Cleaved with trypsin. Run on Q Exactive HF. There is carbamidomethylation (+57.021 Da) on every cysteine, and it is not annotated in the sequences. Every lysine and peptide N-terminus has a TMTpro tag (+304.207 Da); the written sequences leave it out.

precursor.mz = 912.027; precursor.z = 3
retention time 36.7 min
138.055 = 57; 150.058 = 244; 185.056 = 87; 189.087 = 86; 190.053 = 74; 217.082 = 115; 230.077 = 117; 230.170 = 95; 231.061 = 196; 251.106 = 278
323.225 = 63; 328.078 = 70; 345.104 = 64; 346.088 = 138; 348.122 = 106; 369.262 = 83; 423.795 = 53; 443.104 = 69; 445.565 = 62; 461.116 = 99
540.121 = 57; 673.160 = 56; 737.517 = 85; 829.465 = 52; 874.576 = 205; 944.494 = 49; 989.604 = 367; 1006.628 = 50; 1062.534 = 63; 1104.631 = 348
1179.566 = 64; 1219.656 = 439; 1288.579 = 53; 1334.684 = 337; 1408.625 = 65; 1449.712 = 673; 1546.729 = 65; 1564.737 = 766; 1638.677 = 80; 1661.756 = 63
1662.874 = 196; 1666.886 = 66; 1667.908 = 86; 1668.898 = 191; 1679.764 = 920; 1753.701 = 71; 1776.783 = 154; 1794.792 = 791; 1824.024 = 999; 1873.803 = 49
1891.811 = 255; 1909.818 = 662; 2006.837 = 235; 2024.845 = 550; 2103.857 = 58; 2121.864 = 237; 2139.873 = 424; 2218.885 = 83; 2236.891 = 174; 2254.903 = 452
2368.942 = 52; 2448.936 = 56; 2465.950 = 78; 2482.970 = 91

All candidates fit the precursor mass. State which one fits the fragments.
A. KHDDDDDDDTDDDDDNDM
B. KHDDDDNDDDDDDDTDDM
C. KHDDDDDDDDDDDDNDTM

Option C. The b and y ions that match come to 11 for A, 8 for B and 18 for C.

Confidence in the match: 0.99
Fragment ions: 150.058 = y1; 251.106 = y2; 737.517 = b1; 369.262 = b1(2+); 874.576 = b2; 989.604 = b3; 1104.631 = b4; 1219.656 = b5; 1334.684 = b6; 1449.712 = b7; 1564.737 = b8; 1679.764 = b9; 1794.792 = b10; 1909.818 = b11; 2024.845 = b12; 2139.873 = b13; 2254.903 = b14; 2368.942 = b15; 348.122 = y3-H2O; 1546.729 = b8-H2O; 1661.756 = b9-H2O; 1776.783 = b10-H2O; 1891.811 = b11-H2O; 2006.837 = b12-H2O; 2121.864 = b13-H2O; 2236.891 = b14-H2O; 2465.950 = b16-H2O; 189.087 = internal-DT-CO; 217.082 = internal-DT; 230.077 = internal-DN; 231.061 = internal-DD; 345.104 = internal-DDN; 346.088 = internal-DDD; 461.116 = internal-DDDD